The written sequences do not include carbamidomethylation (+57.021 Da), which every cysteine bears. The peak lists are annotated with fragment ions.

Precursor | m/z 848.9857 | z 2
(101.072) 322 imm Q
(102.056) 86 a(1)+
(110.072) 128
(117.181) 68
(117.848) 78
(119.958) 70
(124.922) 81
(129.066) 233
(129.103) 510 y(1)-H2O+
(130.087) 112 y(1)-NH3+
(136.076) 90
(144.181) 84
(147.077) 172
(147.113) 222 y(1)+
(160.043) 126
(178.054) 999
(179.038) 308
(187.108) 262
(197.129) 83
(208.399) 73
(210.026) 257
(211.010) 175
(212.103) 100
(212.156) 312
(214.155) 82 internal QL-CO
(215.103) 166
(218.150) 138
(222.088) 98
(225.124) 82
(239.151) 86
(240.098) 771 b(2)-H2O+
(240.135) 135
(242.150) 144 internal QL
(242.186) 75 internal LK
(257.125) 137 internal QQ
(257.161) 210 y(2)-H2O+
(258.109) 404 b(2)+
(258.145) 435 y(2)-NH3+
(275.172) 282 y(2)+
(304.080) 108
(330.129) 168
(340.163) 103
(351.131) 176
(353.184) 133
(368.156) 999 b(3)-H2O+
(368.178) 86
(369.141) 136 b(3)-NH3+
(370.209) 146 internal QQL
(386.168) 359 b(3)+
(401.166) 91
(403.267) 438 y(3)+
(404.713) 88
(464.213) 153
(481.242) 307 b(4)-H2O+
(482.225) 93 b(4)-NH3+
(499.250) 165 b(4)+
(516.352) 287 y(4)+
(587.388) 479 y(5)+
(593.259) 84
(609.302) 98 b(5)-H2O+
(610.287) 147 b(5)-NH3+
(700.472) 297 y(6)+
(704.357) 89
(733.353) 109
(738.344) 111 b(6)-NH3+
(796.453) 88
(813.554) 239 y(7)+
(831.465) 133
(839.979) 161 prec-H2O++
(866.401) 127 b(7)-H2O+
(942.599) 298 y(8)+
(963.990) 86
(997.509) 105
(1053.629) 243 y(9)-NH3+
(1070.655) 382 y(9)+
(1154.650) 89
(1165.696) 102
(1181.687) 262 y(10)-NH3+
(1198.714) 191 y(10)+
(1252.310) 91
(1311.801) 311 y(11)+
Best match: EQQLQQELLALKQK
Reliability: 99%
PTMs: none | Chemical formula: C74H129N21O24 | Calculated monoisotopic mass: 1695.9519 Da | Precursor error: +2.9 ppm | Intensity explained: 61% | Source protein: Histone deacetylase 4 (HDAC4, P56524) | Location: 68-81 | Organism: Homo sapiens | Residues whose order the peaks leave open: E1-Q2

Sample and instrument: Sample source (organism): Homo sapiens. The study investigates how HDAC4 forms a complex with HDAC1/HDAC2 to deacetylate H2BK120 and support homologous recombination DNA repair, and how HDAC4 degradation contributes to senescence. For interactor discovery, GFP-tagged HDAC4 was pulled down from leiomyosarcoma cell lysates with GFP-Trap beads (V5-Trap beads as control) and the co-purified proteins were identified by LC-MS/MS. Conditions of this sample: strain: SK-LMS-1; material: cell lysate; genotype: HDAC4-GFP expression; treatment: HDAC4-GFP pull-down (GFP-Trap beads); extract: immunoprecipitate, in-gel trypsin digest; method: nano LC-MS/MS, Top20 data-dependent acquisition. Digestion of the proteins employed trypsin. Ions fragmented via HCD.